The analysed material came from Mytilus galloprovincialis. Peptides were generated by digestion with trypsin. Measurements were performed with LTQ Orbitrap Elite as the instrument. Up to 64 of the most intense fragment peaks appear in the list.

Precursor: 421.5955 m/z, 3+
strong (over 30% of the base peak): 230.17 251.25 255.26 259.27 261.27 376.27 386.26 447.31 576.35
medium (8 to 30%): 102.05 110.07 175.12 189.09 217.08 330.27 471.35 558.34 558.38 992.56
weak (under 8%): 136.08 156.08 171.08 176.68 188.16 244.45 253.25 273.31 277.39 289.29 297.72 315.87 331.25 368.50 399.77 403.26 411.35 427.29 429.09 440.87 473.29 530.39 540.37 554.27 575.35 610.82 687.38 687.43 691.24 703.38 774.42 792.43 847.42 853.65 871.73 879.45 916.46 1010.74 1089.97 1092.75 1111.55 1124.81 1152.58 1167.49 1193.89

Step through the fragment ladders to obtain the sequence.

The precursor ion (m/z 421.5955, charge 3+) has a neutral mass of 1261.765 Da.

y series, reading in from the C-terminus, initial value water plus a proton (19.018):
y1 376.27: +357.25 = K(+229.16)
y2 447.31: +71.04 = A
y3 576.35: +129.04 = E
y5 792.43: +216.08 = a gap that fits D + T, or E + S (order open)
Remainder from the last y ion to MH+: 470.34 = a gap that fits K(+229.16) + L/I (order open)

b series, read from the N-terminus, starting from a proton (1.007):
b2 471.35: +470.34 = a gap that fits K(+229.16) + L/I (order open)
b3 558.38: +87.03 = S
b4 687.43: +129.05 = E
Last b ion to whole peptide (MH+, less water): 557.33 = a stretch of undetermined residues

So far the sequence reads {470.34}SEEAK[TMT6plex], with masses in place of the unread parts.

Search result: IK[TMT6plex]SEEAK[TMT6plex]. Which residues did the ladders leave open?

IK[TMT6plex] weighs 470.342, for the gap of 470.34.
Its calculated mass is 1261.765 Da, and the precursor gives 1261.765.

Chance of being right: 0.95
Assigned peaks: 230.17 -> cleaved tag; 447.31 -> y2; 576.35 -> y3; 376.27 -> y1; 471.35 -> b2; 102.05 -> immonium E; 558.34 -> y3-H2O; 558.38 -> b3; 540.37 -> b3-H2O; 575.35 -> y6 2+; 687.38 -> y4-H2O; 530.39 -> a3; 703.38 -> int K[TMT6plex]SEE; 792.43 -> y5; 687.43 -> b4; 774.42 -> y5-H2O